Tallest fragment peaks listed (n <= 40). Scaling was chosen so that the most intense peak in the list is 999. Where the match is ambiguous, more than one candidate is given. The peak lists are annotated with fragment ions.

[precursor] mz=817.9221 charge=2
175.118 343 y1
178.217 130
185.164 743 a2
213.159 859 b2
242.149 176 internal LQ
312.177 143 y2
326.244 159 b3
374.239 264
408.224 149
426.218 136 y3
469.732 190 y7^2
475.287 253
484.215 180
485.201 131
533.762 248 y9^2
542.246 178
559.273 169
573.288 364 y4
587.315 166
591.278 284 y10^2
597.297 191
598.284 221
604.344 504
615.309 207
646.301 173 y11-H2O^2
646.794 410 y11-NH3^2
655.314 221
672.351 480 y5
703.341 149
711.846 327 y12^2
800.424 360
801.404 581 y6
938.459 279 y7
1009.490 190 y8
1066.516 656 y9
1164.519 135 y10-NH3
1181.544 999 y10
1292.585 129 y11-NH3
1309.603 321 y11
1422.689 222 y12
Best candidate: IVLQN[Deamidated]GAHEVFNHR
Match confidence: 99%
Not ruled out: none in contention
Modified residues: deamidation on N5; Theoretical neutral mass: 1633.8325 Da; Precursor error: -1.7 ppm; Backbone bonds with an ion: 12 of 13; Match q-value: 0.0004; Protein: Quinone oxidoreductase (CRYZ, Q08257); Protein's organism: Homo sapiens; Observed mass: 1633.830 Da; Stretches of unproven order: I1-V2

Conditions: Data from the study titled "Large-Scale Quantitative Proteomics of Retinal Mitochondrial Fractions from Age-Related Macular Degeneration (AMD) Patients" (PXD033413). The sample material stems from Homo sapiens. Sample details: material: retinal pigment epithelium, organelle-enriched fraction; clinical group: early AMD (Minnesota Grading System stage 2). Digestion enzyme: trypsin. The experiment used Orbitrap Fusion Lumos as its mass spectrometer.